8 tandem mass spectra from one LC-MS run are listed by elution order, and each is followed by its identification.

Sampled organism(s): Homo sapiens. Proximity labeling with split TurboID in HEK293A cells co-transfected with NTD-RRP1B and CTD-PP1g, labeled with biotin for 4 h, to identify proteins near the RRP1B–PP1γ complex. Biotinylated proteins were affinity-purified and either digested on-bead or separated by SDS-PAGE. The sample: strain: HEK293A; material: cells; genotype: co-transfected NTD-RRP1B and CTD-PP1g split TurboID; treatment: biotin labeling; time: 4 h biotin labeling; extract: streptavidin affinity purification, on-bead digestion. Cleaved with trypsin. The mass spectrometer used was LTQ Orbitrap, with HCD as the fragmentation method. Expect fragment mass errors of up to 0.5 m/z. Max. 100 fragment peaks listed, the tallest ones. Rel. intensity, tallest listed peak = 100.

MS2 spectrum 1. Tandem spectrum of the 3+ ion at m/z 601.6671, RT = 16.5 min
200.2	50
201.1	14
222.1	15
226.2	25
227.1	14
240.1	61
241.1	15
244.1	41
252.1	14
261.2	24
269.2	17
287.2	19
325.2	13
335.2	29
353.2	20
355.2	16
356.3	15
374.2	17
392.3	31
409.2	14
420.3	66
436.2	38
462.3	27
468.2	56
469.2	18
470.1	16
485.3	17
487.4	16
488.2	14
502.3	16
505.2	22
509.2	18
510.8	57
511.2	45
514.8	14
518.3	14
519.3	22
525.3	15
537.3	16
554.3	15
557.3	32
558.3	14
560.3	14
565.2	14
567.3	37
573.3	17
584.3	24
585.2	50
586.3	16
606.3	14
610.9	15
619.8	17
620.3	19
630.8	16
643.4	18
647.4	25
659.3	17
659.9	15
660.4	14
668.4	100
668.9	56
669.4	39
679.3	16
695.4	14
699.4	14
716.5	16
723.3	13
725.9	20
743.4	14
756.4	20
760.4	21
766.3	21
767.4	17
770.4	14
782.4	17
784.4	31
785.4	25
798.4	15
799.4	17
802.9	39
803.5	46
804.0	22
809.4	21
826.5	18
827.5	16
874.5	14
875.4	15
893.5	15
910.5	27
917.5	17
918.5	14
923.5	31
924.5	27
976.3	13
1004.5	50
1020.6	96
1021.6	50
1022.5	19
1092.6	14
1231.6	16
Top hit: (-17.03)-QKLDPAASVTGSKRHPK
Est. probability: 0.99
Fragment assignments: 244.1 y2, 537.3 y4, 809.4 y7, 910.5 y8, 505.2 y9++, 584.3 y11++, 619.8 y12++, 668.4 y13++, 725.9 y14++, 782.4 y15++, 240.1 b2, 353.2 b3, 468.2 b4, 565.2 b5, 893.5 b9, 519.3 y4-H2O, 647.4 y5-H2O, 222.1 b2-H2O, 335.2 b3-H2O, 325.2 a3, 469.2 b4 isotope

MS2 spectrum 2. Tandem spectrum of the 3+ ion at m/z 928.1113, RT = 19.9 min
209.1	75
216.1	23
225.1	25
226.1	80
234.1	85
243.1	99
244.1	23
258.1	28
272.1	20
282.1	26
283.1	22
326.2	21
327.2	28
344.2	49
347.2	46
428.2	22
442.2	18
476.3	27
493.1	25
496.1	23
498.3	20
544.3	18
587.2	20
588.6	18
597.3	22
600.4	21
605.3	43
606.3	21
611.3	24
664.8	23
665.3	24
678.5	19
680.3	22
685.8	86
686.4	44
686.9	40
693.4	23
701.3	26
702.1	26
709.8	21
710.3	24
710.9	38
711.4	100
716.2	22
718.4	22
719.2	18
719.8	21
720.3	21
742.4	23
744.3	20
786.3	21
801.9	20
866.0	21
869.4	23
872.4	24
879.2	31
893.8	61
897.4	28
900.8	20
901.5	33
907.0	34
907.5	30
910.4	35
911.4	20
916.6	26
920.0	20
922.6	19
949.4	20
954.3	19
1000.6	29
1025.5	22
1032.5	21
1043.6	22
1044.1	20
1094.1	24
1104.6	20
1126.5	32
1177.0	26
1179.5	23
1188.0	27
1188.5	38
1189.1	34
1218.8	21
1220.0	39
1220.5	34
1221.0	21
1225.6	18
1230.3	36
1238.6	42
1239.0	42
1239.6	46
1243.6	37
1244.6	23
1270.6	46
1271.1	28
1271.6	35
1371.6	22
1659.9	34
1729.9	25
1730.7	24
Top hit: NKTSTTSSM(+15.99)VASAEQPRGNVDEELSK
Est. probability: 0.99
Fragment assignments: 234.1 y2, 347.2 y3, 476.3 y4, 605.3 y5, 1243.6 y11, 1371.6 y12, 686.4 y12++, 786.3 y14++, 1729.9 y16, 1220.0 y23++, 1270.6 y24++, 243.1 b2, 344.2 b3, 954.3 b9, 1218.8 b23++, 1225.6 y11-H2O, 225.1 b2-H2O, 226.1 b2-NH3, 326.2 b3-H2O, 327.2 b3-NH3, 916.6 b18-H2O++, 1025.5 a10, 216.1 y2-H2O or b4++, 720.3 y6 or b7, 1244.6 y11 isotope, 1730.7 y16 isotope

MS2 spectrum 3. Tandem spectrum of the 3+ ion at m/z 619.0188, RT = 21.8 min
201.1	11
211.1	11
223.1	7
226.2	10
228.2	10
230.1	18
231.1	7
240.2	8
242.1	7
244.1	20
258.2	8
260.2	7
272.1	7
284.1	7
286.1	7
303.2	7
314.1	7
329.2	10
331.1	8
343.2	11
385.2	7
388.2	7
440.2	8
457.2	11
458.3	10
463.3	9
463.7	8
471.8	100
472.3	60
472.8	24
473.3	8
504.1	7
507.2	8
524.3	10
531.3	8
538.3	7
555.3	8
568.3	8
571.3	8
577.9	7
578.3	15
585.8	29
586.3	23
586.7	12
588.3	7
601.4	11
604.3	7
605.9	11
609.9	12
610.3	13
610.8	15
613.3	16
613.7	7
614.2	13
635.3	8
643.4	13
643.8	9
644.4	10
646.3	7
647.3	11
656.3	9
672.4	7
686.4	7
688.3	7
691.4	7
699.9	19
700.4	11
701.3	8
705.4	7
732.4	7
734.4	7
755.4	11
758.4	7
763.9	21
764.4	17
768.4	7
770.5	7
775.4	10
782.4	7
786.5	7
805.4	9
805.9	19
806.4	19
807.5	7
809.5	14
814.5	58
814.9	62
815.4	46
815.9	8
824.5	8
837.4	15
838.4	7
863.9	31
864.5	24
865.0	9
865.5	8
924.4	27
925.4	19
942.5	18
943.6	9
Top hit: KVTQLDLDGPKELSRR
Est. probability: 0.99
Fragment assignments: 331.1 y2, 531.3 y4, 942.5 y8, 471.8 y8++, 585.8 y10++, 699.9 y12++, 763.9 y13++, 814.9 y14++, 863.9 y15++, 228.2 b2, 329.2 b3, 343.2 b6++, 211.1 b2-NH3, 440.2 b4-NH3, 457.2 b4 or b8++, 643.4 y11++ or y5-NH3, 613.3 precursor-H2O+++, 943.6 y8 isotope

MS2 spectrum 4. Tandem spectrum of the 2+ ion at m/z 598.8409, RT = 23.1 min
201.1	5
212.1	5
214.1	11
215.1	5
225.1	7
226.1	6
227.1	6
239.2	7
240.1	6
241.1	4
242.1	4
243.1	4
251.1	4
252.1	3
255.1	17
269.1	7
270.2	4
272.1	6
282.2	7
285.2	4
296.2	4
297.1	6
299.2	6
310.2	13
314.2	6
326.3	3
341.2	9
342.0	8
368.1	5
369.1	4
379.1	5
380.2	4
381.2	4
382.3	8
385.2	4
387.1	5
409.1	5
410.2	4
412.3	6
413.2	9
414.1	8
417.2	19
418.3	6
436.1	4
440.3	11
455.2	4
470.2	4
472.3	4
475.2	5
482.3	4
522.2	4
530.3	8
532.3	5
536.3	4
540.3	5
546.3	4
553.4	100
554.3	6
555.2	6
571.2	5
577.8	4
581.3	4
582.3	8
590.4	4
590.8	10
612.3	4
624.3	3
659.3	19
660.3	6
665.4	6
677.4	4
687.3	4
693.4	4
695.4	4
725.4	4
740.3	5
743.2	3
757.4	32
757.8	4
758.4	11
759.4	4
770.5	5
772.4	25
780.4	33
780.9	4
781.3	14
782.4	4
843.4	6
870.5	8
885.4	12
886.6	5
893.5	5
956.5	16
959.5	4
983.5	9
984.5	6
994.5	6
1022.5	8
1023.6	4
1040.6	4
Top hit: GRILPQDLER
Est. probability: 0.99
Fragment assignments: 417.2 y3, 532.3 y4, 757.4 y6, 870.5 y7, 983.5 y8, 214.1 b2, 440.3 b4, 665.4 b6, 780.4 b7, 893.5 b8, 1022.5 b9, 740.3 y6-NH3, 310.2 b3-NH3, 299.2 a3, 412.3 a4, 590.8 precursor-NH3++, 418.3 y3 isotope, 984.5 y8 isotope, 1023.6 b9 isotope

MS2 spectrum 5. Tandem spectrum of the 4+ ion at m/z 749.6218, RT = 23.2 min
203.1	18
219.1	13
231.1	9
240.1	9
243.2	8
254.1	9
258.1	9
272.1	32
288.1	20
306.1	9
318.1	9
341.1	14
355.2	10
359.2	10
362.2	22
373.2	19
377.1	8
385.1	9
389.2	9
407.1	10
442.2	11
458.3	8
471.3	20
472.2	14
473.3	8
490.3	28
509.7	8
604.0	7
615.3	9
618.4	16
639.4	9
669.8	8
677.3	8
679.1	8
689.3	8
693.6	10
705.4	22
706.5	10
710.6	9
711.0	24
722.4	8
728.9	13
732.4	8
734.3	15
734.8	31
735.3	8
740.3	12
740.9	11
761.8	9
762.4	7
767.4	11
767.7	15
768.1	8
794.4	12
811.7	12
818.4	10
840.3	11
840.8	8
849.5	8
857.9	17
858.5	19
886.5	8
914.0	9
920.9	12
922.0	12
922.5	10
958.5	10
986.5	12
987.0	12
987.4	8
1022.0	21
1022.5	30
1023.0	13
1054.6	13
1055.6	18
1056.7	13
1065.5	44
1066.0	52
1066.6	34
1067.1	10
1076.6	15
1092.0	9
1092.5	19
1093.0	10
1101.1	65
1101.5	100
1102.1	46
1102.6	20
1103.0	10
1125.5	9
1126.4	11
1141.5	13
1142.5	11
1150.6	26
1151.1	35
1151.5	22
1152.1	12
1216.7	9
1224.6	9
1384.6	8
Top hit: TSTTSSMVASAEQPRGNVDEELSKKSQK
Est. probability: 0.98
Fragment assignments: 362.2 y3, 490.3 y4, 618.4 y5, 705.4 y6, 818.4 y7, 1076.6 y9, 857.9 y15++, 986.5 y17++, 1022.5 y18++, 1066.0 y19++, 1101.5 y20++, 734.8 y20+++, 1151.1 y21++, 768.1 b15++, 258.1 y2-NH3, 272.1 b3-H2O, 373.2 b4-H2O, 706.5 y6 isotope

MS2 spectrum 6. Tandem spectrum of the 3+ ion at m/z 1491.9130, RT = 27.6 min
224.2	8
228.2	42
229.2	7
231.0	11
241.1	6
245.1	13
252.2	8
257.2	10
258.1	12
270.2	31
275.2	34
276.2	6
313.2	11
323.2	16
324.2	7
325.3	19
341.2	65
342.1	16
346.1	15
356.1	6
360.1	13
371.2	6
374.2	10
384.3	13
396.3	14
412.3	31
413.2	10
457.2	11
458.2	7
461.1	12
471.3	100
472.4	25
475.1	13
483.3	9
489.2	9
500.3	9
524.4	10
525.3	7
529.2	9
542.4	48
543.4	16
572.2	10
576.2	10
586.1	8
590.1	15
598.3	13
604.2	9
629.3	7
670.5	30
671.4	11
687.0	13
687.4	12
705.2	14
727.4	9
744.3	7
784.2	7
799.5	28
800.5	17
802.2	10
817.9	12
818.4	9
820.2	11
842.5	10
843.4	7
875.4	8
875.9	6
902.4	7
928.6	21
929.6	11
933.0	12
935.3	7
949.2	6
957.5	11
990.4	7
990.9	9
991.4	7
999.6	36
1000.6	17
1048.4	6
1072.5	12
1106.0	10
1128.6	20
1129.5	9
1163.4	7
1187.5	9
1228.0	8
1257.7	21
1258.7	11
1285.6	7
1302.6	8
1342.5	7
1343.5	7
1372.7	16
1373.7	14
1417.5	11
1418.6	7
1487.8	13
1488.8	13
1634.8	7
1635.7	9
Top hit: VKLAADEDDDDDDEEDDDEDDDDDDFDDEEAEEKAPVKK
Est. probability: 0.99
Fragment assignments: 275.2 y2, 374.2 y3, 471.3 y4, 542.4 y5, 670.5 y6, 799.5 y7, 928.6 y8, 999.6 y9, 500.3 y9++, 1128.6 y10, 1257.7 y11, 629.3 y11++, 1372.7 y12, 687.0 y12++, 1487.8 y13, 744.3 y13++, 1634.8 y14, 817.9 y14++, 875.4 y15++, 990.4 y17++, 1106.0 y19++, 1163.4 y20++, 1342.5 y23++, 228.2 b2, 341.2 b3, 412.3 b4, 483.3 b5, 598.3 b6, 727.4 b7, 842.5 b8, 957.5 b9, 1072.5 b10, 1187.5 b11, 1302.6 b12, 1417.5 b13, 257.2 y2-H2O, 524.4 y5-H2O, 323.2 b3-H2O, 313.2 a3, 384.3 a4, 413.2 b4 isotope, 472.4 y4 isotope, 543.4 y5 isotope, 671.4 y6 isotope, 800.5 y7 isotope, 929.6 y8 isotope, 1000.6 y9 isotope, 1129.5 y10 isotope, 1258.7 y11 isotope, 1373.7 y12 isotope, 1418.6 b13 isotope, 1488.8 y13 isotope

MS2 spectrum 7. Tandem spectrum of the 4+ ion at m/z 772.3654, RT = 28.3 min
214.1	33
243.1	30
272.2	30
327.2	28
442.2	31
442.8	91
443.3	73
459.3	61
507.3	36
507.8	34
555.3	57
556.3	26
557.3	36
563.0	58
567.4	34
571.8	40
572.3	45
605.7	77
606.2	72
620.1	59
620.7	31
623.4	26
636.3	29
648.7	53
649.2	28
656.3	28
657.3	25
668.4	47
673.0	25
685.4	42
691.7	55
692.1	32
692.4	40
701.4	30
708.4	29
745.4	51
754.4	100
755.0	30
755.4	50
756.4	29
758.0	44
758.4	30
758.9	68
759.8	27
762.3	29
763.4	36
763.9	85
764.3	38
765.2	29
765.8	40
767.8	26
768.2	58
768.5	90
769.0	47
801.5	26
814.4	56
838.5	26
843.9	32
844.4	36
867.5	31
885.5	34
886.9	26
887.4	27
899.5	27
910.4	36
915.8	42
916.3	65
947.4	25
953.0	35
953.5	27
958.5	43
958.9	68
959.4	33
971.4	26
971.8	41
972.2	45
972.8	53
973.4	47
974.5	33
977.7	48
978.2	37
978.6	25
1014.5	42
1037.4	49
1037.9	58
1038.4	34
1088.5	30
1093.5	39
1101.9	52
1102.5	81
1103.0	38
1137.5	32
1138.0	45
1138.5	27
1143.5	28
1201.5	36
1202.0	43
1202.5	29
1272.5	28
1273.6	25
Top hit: GRQSQQEAEEEEREEEEEAQIIQRR
Est. probability: 0.99
Fragment assignments: 459.3 y3, 572.3 y4, 636.3 y10++, 765.8 y12++, 758.4 y18+++, 886.9 y21+++, 214.1 b2, 557.3 b5, 814.4 b7, 885.5 b8, 1014.5 b9, 1143.5 b10, 1272.5 b11, 701.4 b12++, 973.4 b16++, 1138.0 b19++, 685.4 y5 or b6, 801.5 y19+++ or b20+++, 1037.4 b17++ or y16++, 1101.9 b18++ or y17++, 1201.5 b20++ or y19++, 768.2 precursor-H2O++++, 1273.6 b11 isotope

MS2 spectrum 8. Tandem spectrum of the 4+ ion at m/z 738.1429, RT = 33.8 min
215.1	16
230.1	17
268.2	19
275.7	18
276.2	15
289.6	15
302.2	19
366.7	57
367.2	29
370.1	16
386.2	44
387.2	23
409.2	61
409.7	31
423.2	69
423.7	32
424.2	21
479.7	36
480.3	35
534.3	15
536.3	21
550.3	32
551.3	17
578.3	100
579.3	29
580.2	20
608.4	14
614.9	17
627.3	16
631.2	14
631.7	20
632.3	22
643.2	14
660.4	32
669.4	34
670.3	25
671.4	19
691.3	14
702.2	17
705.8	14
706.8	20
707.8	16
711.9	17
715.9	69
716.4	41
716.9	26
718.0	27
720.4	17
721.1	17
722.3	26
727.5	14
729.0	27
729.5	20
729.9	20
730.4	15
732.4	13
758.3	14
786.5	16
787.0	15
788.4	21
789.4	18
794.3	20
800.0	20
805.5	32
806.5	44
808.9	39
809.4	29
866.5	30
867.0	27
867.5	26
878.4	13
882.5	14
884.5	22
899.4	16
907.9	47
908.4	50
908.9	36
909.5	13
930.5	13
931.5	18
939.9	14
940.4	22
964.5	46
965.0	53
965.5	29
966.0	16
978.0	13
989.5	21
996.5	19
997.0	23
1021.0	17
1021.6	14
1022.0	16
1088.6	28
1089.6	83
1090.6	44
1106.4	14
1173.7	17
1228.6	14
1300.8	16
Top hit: AVRNHPGLLLM(+15.99)DTTFRDAHQSLLATR
Est. probability: 0.99
Fragment assignments: 276.2 y2, 660.4 y6, 788.4 y7, 808.9 y14++, 866.5 y15++, 939.9 y16++, 578.3 b5, 289.6 b5++, 732.4 b7, 366.7 b7++, 479.7 b9++, 536.3 b10++, 718.0 b13++, 423.2 b8++ or b4-H2O, 996.5 y9 or y17++, 579.3 b5 isotope